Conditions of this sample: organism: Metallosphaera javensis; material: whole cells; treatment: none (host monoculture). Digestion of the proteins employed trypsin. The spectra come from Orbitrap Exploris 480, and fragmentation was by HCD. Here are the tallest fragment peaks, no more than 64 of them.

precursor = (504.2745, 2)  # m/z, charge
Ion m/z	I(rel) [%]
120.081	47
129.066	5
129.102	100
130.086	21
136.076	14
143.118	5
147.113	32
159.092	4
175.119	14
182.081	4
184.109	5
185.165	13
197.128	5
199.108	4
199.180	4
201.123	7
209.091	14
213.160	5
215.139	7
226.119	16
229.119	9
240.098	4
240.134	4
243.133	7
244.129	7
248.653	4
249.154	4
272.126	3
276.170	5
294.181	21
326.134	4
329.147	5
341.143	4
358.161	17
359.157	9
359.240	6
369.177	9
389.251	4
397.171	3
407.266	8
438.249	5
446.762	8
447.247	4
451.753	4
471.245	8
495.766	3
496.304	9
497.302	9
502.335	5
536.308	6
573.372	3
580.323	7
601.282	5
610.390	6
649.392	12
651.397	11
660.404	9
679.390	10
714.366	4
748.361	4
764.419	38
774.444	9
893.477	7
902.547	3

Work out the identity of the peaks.
147.113: y1 +K | 294.181: y2 +F | 407.266: y3 +L | 536.308: y4 +E | 649.392: y5 +L | 764.419: y6 +D | 446.762: y7^2+ +K | 244.129: b2 +DK | 359.157: b3 +D | 601.282: b5 +LE | 714.366: b6 +L | 129.102: y1-H2O | 130.086: y1-NH3 | 276.170: y2-H2O | 438.249: y7-NH3^2+ | 226.119: b2-H2O | 341.143: b3-H2O | 495.766: parent-NH3^2+ | 358.161: internal-DLE | 471.245: internal-DLEL | 120.081: Imm-F

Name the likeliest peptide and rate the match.
DKDLELFK
Confidence: 99%

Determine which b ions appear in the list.
b2, b3, b5 and b6.

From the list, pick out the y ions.
y1, y2, y3, y4, y5, y6 and y7.